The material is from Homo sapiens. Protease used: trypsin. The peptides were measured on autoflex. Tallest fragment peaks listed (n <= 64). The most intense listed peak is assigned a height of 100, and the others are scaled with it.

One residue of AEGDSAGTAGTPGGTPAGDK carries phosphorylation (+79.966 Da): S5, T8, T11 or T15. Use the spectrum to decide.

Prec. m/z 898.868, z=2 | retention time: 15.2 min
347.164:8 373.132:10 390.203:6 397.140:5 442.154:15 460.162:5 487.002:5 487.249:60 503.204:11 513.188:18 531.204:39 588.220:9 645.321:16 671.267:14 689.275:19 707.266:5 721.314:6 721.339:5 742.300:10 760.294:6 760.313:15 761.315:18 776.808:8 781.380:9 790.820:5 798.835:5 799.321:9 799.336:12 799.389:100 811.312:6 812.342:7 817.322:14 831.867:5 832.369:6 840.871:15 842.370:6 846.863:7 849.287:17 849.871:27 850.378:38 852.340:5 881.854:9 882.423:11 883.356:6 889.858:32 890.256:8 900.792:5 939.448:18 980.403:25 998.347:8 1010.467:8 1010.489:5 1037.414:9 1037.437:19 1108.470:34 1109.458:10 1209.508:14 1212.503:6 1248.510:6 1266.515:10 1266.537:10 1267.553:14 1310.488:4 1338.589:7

Fits T11, not T8: y10+ at 980.403, y11+ at 1037.437 and y12+ at 1108.470. Take y7+ at 645.321, y9+ at 799.389 and b11+ at 998.347: this evidence fits T11 and not T15. T11 accounts for b6+ at 531.204, y10+ at 980.403 and y12+ at 1108.470, which S5 cannot do. T11 bears the modification, and the peptide is AEGDSAGTAGT(ph)PGGTPAGDK.

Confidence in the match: very strong, 99%
Assigned peaks:
390.203 y4+
487.249 y5+
645.321 y7+
799.389 y9+
980.403 y10+
1037.437 y11+
1108.470 y12+
1209.508 y13+
1266.537 y14+
798.835 y18++
373.132 b4+
460.162 b5+
531.204 b6+
588.220 b7+
689.275 b8+
760.313 b9+
817.322 b10+
998.347 b11+
1310.488 b15+
781.380 y9-H2O+
882.423 y10-H3PO4+
939.448 y11-H3PO4+
1010.489 y12-H3PO4+
1248.510 y14-H2O+
721.339 y17-H3PO4++
761.315 y17-H2O++
442.154 b5-H2O+
513.188 b6-H2O+
671.267 b8-H2O+
742.300 b9-H2O+
799.321 b10-H2O+
1212.503 b15-H3PO4+
849.871 parent-H3PO4++
889.858 parent-H2O++
850.378 parent-H3PO4++ iso1